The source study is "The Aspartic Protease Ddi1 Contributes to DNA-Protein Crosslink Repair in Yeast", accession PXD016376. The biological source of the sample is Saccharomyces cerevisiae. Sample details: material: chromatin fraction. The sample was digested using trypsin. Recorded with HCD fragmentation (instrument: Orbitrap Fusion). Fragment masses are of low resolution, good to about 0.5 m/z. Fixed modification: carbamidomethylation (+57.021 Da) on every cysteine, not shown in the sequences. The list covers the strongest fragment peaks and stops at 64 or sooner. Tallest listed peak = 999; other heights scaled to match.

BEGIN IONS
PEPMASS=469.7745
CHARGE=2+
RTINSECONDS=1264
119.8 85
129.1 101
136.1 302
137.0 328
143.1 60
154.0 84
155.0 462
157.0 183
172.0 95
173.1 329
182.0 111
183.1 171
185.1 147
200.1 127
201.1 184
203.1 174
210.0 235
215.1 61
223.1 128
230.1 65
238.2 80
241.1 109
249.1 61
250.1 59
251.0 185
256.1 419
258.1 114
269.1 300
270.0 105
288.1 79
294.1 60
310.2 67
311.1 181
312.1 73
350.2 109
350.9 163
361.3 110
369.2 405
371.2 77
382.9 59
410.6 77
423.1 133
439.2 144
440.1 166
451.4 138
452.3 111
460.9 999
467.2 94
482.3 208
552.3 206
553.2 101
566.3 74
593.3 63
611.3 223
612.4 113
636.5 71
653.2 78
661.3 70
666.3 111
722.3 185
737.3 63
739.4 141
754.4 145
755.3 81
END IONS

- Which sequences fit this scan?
  QAQEILTK[Label:13C(6)15N(2)]
Probability correct: 0.99

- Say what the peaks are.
  y1-H2O 137.0; y1 155.0; a2 172.0; b2-H2O 182.0; b2-NH3 183.1; b2 200.1; y2-H2O 238.2; y2 256.1; b3-H2O 310.2; b3-NH3 311.1; y3 369.2; b4-H2O 439.2; b4-NH3 440.1; precursor-H2O^2+ 460.9; y4 482.3; y5-H2O 593.3; y5 611.3; y5 isotope 612.4; b6-NH3 666.3; y6-NH3 722.3; y6 739.4

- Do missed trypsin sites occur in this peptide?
  There are none.

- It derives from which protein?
  Exportin-1 (CRM1, P30822), residues 33 to 40.

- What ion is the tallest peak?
  For m/z 460.9, the assignment is precursor-H2O^2+: the whole peptide after loss of water.